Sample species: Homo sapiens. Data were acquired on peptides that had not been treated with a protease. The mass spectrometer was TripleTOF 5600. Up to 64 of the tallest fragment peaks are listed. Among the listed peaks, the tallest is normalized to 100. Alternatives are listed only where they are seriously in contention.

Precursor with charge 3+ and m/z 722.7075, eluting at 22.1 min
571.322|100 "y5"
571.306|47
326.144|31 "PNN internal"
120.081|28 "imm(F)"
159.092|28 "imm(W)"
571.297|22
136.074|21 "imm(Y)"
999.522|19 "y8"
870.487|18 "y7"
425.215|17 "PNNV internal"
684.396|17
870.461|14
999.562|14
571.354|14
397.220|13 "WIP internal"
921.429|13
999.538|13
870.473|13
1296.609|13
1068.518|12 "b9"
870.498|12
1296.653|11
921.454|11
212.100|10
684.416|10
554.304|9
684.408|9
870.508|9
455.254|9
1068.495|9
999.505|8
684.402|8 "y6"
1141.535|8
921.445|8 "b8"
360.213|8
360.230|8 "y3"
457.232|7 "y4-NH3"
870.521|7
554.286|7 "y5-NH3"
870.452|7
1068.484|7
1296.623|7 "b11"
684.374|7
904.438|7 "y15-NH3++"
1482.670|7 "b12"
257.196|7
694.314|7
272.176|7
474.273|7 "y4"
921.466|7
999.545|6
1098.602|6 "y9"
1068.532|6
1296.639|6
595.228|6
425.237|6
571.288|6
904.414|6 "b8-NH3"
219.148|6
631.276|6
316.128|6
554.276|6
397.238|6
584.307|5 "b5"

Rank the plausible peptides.
VQNKNSSYFVEWIPNNVK, near certain

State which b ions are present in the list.
b5, b8, b9, b11 and b12.

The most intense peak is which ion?
That peak, m/z 571.322, is y5: the last 5 residues (PNNVK), charge 1+.

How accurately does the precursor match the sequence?
Calculated m/z: 722.7041; error: +4.7 ppm.

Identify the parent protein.
Tubulin beta-4B chain (TUBB4B, P68371), residues 333 to 350; the same sequence is also encoded elsewhere (other genes: 3).